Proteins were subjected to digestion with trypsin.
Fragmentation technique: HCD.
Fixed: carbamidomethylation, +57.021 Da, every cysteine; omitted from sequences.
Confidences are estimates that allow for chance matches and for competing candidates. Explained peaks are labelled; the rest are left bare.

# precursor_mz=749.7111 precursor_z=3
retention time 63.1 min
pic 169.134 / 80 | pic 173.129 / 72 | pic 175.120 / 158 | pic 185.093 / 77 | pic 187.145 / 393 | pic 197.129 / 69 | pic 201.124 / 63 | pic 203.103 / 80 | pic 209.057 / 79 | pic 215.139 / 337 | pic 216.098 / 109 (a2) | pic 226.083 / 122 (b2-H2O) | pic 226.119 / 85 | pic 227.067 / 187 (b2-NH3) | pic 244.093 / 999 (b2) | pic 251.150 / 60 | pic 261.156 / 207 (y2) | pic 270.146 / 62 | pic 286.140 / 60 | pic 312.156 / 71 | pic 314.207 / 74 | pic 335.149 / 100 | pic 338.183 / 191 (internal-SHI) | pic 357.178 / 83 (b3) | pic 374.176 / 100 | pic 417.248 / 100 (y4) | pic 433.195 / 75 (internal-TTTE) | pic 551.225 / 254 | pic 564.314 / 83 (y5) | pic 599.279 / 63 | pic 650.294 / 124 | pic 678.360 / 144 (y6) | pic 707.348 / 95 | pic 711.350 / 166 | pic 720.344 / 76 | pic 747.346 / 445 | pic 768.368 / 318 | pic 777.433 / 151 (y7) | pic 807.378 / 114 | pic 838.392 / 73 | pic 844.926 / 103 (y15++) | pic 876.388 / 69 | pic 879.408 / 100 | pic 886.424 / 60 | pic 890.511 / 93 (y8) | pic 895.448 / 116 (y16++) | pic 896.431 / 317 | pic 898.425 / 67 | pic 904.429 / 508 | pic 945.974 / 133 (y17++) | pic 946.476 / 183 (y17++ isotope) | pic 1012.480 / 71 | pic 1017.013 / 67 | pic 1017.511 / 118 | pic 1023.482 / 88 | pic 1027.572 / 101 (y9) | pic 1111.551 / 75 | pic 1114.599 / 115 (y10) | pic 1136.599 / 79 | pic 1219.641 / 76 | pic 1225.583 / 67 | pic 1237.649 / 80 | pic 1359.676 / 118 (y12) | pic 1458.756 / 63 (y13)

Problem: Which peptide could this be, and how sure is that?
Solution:
- DQITTTEVNMSHIVNFGVNK 99%

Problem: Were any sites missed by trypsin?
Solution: None present.